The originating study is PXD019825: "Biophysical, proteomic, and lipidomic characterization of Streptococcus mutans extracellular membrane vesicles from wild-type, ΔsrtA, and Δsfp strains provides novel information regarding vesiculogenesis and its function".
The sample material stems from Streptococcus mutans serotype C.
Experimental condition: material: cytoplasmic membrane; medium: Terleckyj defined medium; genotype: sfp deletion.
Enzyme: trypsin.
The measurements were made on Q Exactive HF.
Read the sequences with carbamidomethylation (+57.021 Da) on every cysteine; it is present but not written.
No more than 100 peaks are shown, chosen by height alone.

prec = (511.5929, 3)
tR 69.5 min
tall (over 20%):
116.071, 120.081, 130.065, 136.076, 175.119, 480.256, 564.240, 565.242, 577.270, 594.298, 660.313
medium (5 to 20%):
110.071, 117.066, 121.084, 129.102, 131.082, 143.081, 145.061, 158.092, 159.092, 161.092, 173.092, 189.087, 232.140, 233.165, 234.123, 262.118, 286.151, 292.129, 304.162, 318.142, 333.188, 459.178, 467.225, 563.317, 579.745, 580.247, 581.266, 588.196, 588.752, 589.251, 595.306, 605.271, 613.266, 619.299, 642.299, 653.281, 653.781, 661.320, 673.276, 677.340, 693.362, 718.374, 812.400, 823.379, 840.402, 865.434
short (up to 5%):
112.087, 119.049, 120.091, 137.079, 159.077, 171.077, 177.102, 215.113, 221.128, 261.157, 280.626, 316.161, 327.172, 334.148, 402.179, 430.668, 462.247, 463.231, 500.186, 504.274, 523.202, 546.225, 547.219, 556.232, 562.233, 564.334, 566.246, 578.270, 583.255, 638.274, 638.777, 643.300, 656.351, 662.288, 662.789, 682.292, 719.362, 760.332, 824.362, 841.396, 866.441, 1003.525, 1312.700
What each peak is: 112.087 is imm R-17, 120.081 is imm F, 121.084 is imm F M+1, 131.082 is int TG-28, 136.076 is imm Y, 137.079 is imm Y M+1, 158.092 is y1-17, 159.077 is int TG, 159.092 is imm W, 175.119 is y1, 215.113 is y2-17, 232.140 is y2, 234.123 is int NF-28, 262.118 is int NF, 316.161 is y3-17, 333.188 is y3, 402.179 is int WTN, 462.247 is b3, 463.231 is y4-17, 480.256 is y4, 565.242 is int WTNY, 566.246 is int WTNY M+1, 577.270 is y5-17, 578.270 is y5-17 M+1, 594.298 is y5, 595.306 is y5 M+1, 660.313 is b5-17, 661.320 is b5-17 M+1, 677.340 is b5, 693.362 is y6, 823.379 is b6-17, 840.402 is b6
Best hit: KFWTNYVNFTGR
Conf.: confident, 99%
Other contenders: n/a
Chemical formula: C73H101N19O18
Intensity explained: 53%
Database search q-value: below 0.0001
Protein's organism: Streptococcus mutans
Precursor neutral mass: 1531.757 Da
Order not shown by the fragments: K1-W3, T4-N5
Probably co-isolated: AESMSSHPLVHFVDSLER/4 at m/z 511.00, with 304.162 is y2, 504.274 is y4, 619.299 is y5, 718.374 is y6, 865.434 is y7